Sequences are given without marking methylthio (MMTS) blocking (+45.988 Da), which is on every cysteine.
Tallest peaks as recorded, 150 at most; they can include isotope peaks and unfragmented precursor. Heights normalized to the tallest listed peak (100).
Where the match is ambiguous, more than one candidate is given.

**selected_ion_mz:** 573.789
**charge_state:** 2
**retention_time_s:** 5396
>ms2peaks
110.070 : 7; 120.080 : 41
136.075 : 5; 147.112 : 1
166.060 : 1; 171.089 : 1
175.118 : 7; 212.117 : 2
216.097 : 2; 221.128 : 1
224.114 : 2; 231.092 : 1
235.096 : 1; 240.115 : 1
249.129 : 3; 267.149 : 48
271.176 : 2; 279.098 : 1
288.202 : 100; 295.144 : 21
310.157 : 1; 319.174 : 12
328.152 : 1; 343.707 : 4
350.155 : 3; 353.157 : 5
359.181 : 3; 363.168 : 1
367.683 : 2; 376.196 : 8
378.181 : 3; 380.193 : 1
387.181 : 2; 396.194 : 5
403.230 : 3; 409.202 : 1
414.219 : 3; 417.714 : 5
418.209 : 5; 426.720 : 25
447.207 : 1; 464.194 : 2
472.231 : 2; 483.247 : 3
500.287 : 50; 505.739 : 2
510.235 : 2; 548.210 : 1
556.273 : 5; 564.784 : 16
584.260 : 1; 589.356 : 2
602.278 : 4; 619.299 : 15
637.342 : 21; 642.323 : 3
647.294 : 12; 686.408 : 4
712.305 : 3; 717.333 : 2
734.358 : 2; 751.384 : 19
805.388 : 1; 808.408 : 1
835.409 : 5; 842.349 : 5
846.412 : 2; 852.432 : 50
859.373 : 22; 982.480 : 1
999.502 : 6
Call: FFTNHPDLR
Estimated confidence: very high
PTMs: none; Share of listed intensity explained: 87%; Cleavages seen: 8 of 8; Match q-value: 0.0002; Species: Heligmosomoides polygyrus; Precursor neutral mass: 1145.563 Da; Peptide ends: one end was not made by the enzyme; Order not shown by the fragments: none
Peak assignments: y2 at 288.202, y7 at 852.432, y4 at 500.287, a2 at 267.149, Imm-F at 120.080, y7++ at 426.720, b7 at 859.373, b2 at 295.144, y5 at 637.342, y6 at 751.384, p-H2O++ at 564.784, a5 at 619.299, b5 at 647.294, y5++ at 319.174, y6++ at 376.196, y1 at 175.118, Imm-H at 110.070, y8 at 999.502, y7-NH3++ at 418.209, internal TNH at 353.157, b3 at 396.194, y7-NH3 at 835.409, y7-H2O++ at 417.714, b7-NH3 at 842.349, b3-H2O at 378.181, y3 at 403.230, y2-NH3 at 271.176, y6-NH3++ at 367.683, internal TN at 216.097, b4 at 510.235, y6-NH3 at 734.358, internal FTN at 363.168, y8-NH3 at 982.480

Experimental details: Species: Heligmosomoides polygyrus bakeri. Experimental condition: material: excretory-secretory products; time: L4 stage (6 days post infection). Peptides were produced with trypsin as the protease. Note that the instrument was LTQ Orbitrap Elite.